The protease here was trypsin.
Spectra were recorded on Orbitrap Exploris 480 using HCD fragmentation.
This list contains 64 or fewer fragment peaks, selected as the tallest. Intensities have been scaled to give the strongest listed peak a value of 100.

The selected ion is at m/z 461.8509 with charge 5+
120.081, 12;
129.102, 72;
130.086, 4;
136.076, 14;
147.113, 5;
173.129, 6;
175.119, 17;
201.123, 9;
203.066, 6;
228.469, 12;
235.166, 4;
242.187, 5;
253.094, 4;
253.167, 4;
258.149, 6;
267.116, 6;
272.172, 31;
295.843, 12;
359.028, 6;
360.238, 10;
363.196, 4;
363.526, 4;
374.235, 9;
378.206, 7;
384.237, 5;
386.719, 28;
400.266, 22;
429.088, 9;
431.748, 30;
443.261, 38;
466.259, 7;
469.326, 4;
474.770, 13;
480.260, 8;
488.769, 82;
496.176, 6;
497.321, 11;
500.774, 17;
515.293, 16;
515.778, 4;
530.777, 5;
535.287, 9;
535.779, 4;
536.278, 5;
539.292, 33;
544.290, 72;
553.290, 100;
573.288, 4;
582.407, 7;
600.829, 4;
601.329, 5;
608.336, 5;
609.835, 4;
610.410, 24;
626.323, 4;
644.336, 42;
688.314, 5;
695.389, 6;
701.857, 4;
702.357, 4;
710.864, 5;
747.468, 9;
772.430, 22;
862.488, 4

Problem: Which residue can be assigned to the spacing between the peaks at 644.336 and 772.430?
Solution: A difference of 128.094 is observed; it matches lysine (K), residue mass 128.095.

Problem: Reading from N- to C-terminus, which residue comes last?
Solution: It is arginine (R).

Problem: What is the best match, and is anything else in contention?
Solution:
#1 LRNLLHDNELSDLKEDKPR, probability 0.99

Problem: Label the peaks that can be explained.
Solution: y1 at 175.119 | y2 at 272.172 | y3 at 400.266 | y4 at 515.293 | y4^2 at 258.149 | y5 at 644.336 | y6 at 772.430 | y6^2 at 386.719 | y7^2 at 443.261 | y7^3 at 295.843 | y8^2 at 500.774 | y9^2 at 544.290 | y9^3 at 363.196 | y10^2 at 600.829 | b3 at 384.237 | b4 at 497.321 | b6 at 747.468 | b6^2 at 374.235 | b7 at 862.488 | b7^2 at 431.748 | b8^2 at 488.769 | b9^2 at 553.290 | b10^2 at 609.835 | b12^2 at 710.864 | y5-18 at 626.323 | y6-17^2 at 378.206 | y9-18^2 at 535.287 | y9-17^2 at 535.779 | b2-17 at 253.167 | b8-17^2 at 480.260 | b12-18^2 at 701.857 | a4 at 469.326 | internal-LS-28 at 173.129 | internal-LS at 201.123 | internal-SD at 203.066 | internal-LK at 242.187 | internal-HD at 253.094 | internal-HDNE at 496.176 | y9-17^2+i at 536.278 | y10^2+i at 601.329 | b12-18^2+i at 702.357

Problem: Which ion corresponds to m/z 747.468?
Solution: Ion b6 is the peak at m/z 747.468: the first 6 residues (LRNLLH), charge 1+.

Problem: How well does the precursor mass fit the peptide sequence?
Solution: Taking 461.8510 as the calculated m/z, the error equals -0.2 ppm.